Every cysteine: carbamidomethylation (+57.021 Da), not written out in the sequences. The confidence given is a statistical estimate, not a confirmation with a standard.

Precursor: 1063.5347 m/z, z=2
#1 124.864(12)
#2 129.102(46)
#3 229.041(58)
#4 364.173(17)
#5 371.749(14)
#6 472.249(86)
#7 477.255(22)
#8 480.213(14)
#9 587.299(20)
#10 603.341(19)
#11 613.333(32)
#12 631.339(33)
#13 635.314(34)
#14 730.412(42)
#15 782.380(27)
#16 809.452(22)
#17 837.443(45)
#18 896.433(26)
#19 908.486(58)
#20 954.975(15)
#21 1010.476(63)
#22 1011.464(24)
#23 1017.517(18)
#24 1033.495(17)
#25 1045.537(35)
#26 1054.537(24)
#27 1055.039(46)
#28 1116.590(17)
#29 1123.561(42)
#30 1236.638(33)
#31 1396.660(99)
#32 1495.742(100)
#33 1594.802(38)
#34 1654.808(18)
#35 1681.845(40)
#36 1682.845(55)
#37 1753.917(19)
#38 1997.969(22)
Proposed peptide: KSGTASVVCLLNNFYPREA
Posterior probability: 0.99
Modified residues: only the fixed ones
Mass error: -3.7 ppm
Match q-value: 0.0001
Neutral mass: 2125.055 Da
Order not fixed by the main ion series: S2-A5, P16-A19
Assignments: 472.249 is y(4), 603.341 is a(7), 613.333 is b(7)-H2O, 631.339 is b(7), 635.314 is y(5), 730.412 is b(8), 782.380 is y(6), 896.433 is y(7), 1010.476 is y(8), 1054.537 is prec-H2O^2, 1055.039 is prec-NH3^2, 1116.590 is b(11), 1123.561 is y(9), 1236.638 is y(10), 1396.660 is y(11), 1495.742 is y(12), 1594.802 is y(13), 1654.808 is b(15), 1681.845 is y(14), 1682.845 is y(14) 13C, 1997.969 is y(18)

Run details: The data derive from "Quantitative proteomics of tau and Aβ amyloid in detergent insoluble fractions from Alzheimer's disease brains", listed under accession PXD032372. The analysed material came from Homo sapiens. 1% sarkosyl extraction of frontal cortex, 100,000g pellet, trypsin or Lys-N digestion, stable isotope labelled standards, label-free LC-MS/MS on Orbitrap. Experimental condition: material: frontal cortex; clinical group: Alzheimer's disease. For digestion, Lys-N was used. Spectra were recorded on Orbitrap Eclipse using HCD fragmentation.